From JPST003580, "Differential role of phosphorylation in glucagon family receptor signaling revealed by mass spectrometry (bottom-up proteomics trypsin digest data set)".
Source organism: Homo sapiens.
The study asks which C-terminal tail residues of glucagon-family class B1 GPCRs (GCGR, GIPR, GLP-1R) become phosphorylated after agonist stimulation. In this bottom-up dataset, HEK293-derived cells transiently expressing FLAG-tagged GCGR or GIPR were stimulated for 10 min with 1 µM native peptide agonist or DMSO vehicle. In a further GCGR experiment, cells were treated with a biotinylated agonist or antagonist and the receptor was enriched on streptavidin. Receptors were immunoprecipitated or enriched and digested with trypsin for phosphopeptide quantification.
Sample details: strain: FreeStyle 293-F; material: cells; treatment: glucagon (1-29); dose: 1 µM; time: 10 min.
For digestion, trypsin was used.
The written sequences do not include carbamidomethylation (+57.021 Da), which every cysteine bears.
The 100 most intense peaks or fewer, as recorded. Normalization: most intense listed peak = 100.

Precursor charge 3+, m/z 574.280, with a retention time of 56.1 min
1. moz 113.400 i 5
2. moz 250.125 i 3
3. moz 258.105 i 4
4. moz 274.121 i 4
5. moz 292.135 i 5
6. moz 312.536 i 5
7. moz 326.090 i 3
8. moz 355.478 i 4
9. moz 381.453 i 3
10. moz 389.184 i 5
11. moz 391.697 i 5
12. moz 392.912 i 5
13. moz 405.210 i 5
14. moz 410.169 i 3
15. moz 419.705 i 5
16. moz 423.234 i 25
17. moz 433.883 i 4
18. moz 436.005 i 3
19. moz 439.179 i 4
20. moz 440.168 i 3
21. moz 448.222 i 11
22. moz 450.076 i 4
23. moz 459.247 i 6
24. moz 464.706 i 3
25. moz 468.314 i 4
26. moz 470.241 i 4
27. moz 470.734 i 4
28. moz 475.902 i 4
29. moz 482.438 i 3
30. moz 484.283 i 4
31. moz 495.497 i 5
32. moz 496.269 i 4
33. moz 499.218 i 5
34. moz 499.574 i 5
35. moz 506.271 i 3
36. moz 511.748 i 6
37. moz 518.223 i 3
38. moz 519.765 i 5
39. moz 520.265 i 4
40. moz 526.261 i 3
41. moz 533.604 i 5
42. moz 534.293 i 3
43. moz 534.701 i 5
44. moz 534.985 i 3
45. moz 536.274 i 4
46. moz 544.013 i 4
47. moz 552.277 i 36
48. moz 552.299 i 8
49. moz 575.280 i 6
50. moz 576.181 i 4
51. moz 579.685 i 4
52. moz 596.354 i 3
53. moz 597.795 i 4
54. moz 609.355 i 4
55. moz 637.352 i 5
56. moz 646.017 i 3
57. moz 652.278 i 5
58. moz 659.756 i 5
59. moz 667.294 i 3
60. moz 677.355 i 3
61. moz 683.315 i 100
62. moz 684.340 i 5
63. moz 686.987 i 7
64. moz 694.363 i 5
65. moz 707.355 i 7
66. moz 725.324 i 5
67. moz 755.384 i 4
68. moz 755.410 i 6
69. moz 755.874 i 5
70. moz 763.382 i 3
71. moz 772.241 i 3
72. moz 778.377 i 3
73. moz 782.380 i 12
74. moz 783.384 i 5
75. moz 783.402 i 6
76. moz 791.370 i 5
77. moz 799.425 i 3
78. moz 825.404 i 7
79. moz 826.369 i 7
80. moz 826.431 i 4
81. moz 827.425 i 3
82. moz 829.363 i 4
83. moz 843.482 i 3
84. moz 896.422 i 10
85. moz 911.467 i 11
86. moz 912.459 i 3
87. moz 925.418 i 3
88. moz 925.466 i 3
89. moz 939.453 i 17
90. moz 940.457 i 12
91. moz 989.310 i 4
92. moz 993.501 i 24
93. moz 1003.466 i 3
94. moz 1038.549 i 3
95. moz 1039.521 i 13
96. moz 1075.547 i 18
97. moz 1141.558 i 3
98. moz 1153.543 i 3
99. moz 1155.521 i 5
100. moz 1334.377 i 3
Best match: LCHLLGMNVMEFTR (prob. 99%)
Intensity explained: 39%; Cleavages seen: 8 of 13; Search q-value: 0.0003; From protein: Myosin-10 (MYH10, P35580); Residues: 381-394; Neutral mass: 1719.818 Da; Residues whose order the peaks leave open: L1-C2, H3-L5, F12-R14
Matched peaks: y3 (423.23); y4 (552.28); y5 (683.32); y6 (782.38); y6(2+) (391.70); y7 (896.42); b2 (274.12); b5 (637.35); b6 (694.36); b7 (825.40); b8 (939.45); b9(2+) (519.77); a5 (609.36); b9(2+) M+1 (520.27); y6 M+1 (783.38); b8 M+1 (940.46)